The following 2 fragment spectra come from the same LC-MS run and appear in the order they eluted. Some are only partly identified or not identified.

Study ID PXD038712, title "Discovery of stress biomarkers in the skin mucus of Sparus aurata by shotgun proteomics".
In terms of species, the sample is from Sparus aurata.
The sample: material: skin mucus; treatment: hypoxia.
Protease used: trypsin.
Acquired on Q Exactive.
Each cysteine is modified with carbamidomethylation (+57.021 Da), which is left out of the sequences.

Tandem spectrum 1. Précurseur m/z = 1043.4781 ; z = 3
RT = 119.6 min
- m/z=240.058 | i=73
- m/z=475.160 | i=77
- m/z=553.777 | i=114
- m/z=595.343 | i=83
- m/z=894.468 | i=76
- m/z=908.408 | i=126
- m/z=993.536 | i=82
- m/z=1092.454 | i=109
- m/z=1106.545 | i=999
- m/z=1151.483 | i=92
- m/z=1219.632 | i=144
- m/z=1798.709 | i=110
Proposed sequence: CEANMVGDKEADVDFDIIPNANDTFTVK (confidence 0.60) or something else (confidence 0.40)
Matched peaks:
475.160,b4
553.777,y10^2+
595.343,y5
1106.545,y10
1219.632,y11

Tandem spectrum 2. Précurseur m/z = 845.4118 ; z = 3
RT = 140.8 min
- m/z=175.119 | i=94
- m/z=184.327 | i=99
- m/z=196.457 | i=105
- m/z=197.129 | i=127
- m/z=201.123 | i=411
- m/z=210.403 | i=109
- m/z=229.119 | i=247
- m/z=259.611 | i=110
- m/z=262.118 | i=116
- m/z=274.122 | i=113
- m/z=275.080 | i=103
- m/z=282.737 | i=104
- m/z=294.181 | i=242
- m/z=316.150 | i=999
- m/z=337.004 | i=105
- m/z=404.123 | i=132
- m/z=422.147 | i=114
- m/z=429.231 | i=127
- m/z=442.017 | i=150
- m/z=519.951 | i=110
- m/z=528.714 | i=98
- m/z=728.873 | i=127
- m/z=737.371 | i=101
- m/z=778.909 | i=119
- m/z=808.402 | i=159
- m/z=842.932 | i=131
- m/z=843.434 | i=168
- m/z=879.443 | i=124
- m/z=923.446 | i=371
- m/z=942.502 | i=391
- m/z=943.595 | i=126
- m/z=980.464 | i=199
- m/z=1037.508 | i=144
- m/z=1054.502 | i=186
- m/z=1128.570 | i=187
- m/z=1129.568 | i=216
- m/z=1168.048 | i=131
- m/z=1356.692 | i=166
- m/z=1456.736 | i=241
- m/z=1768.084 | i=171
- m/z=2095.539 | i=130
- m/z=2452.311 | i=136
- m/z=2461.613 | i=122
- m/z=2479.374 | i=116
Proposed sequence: SLDLFNCEVTNLADYRESIFK (confidence 0.90)
Matched peaks:
201.123,b2
294.181,y2
316.150,b3
404.123,internal NCE
422.147,internal FNC
429.231,b4
728.873,y12^2+
842.932,y14^2+
843.434,y14^2+ isotope
942.502,y7
1128.570,y9
1129.568,y9 isotope
1456.736,y12
Probable co-eluting peptide: LCYVALDFEQEMGTAASSSSLEK (3+), giving b2 274.122, y7 737.371, y8 808.402, y9 879.443, y11 1037.508